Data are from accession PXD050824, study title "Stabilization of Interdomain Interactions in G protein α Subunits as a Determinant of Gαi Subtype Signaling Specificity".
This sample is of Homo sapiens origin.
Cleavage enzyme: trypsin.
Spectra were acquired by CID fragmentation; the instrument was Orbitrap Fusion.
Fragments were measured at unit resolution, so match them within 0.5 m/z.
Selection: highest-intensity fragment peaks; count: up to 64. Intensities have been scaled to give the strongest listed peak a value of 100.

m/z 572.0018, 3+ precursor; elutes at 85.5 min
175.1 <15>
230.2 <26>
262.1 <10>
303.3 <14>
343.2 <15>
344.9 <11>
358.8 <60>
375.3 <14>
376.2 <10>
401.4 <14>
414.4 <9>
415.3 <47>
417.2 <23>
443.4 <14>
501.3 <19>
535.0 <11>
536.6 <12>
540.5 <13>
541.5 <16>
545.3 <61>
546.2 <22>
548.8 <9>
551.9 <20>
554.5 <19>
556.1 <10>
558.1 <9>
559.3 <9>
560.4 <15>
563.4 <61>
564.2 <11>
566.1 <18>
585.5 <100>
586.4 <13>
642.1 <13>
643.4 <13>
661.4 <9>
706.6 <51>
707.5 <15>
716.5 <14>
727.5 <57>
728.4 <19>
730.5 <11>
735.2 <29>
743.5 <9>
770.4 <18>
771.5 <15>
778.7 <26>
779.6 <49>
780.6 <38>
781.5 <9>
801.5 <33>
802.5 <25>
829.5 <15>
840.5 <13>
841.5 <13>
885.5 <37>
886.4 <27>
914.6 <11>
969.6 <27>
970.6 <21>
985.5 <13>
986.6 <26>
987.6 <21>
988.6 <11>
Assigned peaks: 175.1 y1, 303.3 y3, 358.8 b2(2+), 415.3 b3(2+), 443.4 y8(2+), 545.3 y5, 546.2 y5 13C, 566.1 parent-18(3+), 585.5 b6(2+), 642.1 b7(2+), 706.6 b8(2+), 716.5 b2, 735.2 b9(2+), 770.4 b10(2+) or y7-18, 801.5 a3, 829.5 b3, 885.5 y8, 886.4 y8 13C
Proposed peptide: (tmt)-K(tmt)ELPQDLEGAR - 0.99
Modified residues: a TMT 6/10/11-plex tag on the N-terminus and a TMT 6/10/11-plex tag on K1; Precursor mass error: +0.5 ppm; Explained intensity: 41%; From protein: Triple functional domain protein (TRIO, O75962); Position in protein: 244-254